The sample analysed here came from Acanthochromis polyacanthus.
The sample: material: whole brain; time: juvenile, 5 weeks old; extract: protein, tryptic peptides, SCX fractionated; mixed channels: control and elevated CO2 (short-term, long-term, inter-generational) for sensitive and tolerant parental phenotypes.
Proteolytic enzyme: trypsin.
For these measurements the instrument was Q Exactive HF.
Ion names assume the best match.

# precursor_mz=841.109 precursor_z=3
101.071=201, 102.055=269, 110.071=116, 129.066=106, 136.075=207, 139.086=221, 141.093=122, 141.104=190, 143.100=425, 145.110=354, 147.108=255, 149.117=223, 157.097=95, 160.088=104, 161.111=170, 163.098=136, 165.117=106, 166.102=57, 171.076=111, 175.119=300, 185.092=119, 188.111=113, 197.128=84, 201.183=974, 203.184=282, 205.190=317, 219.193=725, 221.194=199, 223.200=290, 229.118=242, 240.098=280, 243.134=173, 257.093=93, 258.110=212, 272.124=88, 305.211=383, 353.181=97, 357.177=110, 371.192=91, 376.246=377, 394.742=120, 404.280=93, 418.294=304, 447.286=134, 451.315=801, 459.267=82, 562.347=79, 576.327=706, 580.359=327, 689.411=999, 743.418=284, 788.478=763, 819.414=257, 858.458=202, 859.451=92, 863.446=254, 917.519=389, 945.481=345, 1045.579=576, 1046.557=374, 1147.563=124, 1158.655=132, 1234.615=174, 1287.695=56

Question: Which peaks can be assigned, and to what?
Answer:
y1: 451.315
y2: 580.359
y3: 743.418
y4: 858.458
y5: 945.481
y7: 1147.563
y8: 1234.615
b1: 376.246
b2: 447.286
b3: 576.327
b4: 689.411
b5: 788.478
b6: 917.519
b7: 1045.579
b8: 1158.655
b9: 1287.695
y2-H2O: 562.347
int(VE): 229.118
int(EI): 243.134
int(EQL-H2O): 353.181
int(VEQ): 357.177
int(EQL): 371.192
immonium Q: 101.071
immonium E: 102.055
immonium Y: 136.075
tag ion: 305.211

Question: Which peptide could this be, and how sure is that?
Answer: (itraq8)-AAEIVEQLESTTSDYEK(itraq8)
Confidence: 0.99

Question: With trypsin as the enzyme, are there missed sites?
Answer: No, none.

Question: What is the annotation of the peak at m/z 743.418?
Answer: m/z 743.418 is due to y3, that is, the last 3 residues (YEK), charge 1+.

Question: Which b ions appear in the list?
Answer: b1, b2, b3, b4, b5, b6, b7, b8 and b9.